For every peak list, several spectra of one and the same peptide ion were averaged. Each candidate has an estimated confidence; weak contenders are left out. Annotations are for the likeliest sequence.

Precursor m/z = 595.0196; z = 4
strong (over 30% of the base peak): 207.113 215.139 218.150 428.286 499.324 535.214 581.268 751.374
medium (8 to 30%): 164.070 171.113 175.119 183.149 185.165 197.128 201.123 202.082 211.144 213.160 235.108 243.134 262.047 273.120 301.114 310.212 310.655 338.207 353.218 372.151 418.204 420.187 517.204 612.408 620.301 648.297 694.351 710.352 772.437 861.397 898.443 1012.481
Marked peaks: y2 +AK (218.150), y4 +PL (428.286), y5 +A (499.324), y6 +L (612.408), y7 +C[+57.0215] (772.437), b2 +YA (235.108), b4 +GQ (420.187), b5 +D (535.214), b6 +I (648.297), y2-NH3 (201.123), b5-H2O (517.204), a2 (207.113), a6 (620.301), internal PL-CO (183.149), internal IV-CO (185.165), internal SN (202.082), internal PL (211.144), internal IV (213.160), internal SNA (273.120), internal GQD (301.114), internal APLA (353.218), internal AGQD (372.151)
Suggested sequence: YAGQDIVSNASCT[+79.9663]TNC[+57.0215]LAPLAK 30%; or YAGQDIVS[+79.9663]NASCTTNC[+57.0215]LAPLAK 20%; or YAGQDIVSNASCTT[+79.9663]NC[+57.0215]LAPLAK 20%; or YAGQDIVSNAS[+79.9663]CTTNC[+57.0215]LAPLAK 20%
The site of the modification is ambiguous.
Protein: Glyceraldehyde-3-phosphate dehydrogenase A (gapA, P0A9B2)
Location: 139-160
Organism: Escherichia coli

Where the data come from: Sample source (organism): Escherichia coli. Fragmentation method: HCD.